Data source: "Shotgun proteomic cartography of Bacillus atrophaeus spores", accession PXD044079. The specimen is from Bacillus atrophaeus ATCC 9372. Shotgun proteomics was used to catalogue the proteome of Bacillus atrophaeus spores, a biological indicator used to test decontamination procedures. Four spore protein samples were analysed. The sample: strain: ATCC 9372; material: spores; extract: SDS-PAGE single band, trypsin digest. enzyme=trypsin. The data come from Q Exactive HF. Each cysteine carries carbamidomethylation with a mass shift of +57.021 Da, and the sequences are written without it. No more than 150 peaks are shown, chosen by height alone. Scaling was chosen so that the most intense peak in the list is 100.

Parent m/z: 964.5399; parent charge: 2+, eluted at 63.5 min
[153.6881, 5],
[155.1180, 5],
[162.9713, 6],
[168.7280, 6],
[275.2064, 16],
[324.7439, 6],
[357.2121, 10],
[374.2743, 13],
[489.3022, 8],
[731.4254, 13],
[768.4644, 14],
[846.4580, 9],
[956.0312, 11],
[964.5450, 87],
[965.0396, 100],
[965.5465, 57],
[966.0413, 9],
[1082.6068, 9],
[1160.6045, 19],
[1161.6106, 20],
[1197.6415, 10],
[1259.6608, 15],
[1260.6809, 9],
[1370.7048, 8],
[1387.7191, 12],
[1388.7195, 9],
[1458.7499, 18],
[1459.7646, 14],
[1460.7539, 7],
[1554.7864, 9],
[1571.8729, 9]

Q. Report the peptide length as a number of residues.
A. 17 residues in total.

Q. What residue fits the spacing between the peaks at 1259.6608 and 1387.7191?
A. They sit 128.0583 apart, and that matches glutamine (Q) (residue mass 128.0586).

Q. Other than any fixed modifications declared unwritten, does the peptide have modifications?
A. Nope.

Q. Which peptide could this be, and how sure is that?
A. KVEIAQVNTVDIEDVKK, confident

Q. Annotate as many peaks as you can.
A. y2 (275.21), b3 (357.21), y3 (374.27), y4 (489.30), y6 (731.43), b7 (768.46), y7 (846.46), prec-NH3++ (956.03), b10 (1082.61), y10 (1160.60), y10 13C (1161.61), b11 (1197.64), y11 (1259.66), y12-NH3 (1370.70), y12 (1387.72), y12 13C (1388.72), y13 (1458.75), y13 13C (1459.76), b14 (1554.79), y14 (1571.87)